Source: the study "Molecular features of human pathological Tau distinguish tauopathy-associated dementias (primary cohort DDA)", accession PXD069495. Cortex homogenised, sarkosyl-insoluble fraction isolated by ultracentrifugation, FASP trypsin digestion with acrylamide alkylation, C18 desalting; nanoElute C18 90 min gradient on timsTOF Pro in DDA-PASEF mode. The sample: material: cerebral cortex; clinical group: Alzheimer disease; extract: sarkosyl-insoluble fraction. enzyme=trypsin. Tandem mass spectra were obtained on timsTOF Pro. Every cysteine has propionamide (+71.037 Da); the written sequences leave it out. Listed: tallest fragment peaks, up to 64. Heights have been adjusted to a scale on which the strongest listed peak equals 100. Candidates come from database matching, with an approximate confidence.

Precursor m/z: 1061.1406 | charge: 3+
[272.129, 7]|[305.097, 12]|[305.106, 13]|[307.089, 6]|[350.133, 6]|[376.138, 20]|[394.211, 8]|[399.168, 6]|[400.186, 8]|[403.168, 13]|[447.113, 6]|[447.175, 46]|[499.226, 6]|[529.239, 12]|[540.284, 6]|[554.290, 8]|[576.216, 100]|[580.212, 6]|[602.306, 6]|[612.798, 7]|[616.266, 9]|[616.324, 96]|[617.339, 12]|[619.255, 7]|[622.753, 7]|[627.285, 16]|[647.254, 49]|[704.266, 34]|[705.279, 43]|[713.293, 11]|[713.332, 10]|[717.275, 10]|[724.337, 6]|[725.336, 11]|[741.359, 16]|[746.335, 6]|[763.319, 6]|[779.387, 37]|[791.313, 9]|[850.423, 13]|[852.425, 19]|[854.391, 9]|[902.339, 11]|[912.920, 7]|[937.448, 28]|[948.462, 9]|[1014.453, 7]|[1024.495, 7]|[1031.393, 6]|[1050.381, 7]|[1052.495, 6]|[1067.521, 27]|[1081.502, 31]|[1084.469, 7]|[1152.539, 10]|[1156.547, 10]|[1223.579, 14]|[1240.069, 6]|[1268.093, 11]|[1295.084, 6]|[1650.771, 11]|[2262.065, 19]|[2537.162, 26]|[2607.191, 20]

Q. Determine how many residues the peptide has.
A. Length: 35 residues.

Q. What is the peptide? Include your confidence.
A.
1. [Acetyl]-MMAAEAGSEEGGPVTAGAGGGGAAAGSSAYPAVCR [0.99]

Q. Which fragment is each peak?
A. 616.324 [y5], 779.387 [y6], 850.423 [y7], 937.448 [y8], 1024.495 [y9], 1081.502 [y10], 1152.539 [y11], 1223.579 [y12], 1650.771 [y19], 2262.065 [y26], 1268.093 [y29²⁺], 305.097 [b2], 376.138 [b3], 447.175 [b4], 576.216 [b5], 647.254 [b6], 704.266 [b7], 791.313 [b8], 724.337 [y16-H2O²⁺], 1295.084 [y30-NH3²⁺], 902.339 [b9-H2O], 1031.393 [b10-H2O], 619.255 [a6]